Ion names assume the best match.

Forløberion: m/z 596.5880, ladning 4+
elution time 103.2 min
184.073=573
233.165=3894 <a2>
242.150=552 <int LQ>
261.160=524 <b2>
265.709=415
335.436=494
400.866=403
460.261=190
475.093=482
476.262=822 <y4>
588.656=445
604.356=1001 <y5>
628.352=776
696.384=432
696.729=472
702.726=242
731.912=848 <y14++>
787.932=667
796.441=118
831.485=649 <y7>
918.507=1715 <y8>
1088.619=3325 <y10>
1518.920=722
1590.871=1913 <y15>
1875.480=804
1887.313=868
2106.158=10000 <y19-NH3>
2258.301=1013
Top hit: FLQIYKQGGFLGLSNIKFRPG, probability 0.90
Mods: none | Monoisotopic mass: 2382.3212 Da | Mass error: +0.7 ppm | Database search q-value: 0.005 | Protein: Mucin-1 (MUC1, P15941) | Position in protein: 1077-1097 | Species: Homo sapiens

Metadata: Species of origin: Homo sapiens. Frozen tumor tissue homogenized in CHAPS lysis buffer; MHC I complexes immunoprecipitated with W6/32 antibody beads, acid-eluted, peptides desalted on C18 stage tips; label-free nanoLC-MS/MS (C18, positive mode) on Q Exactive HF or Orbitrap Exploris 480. The experiment did not involve protease digestion of the sample.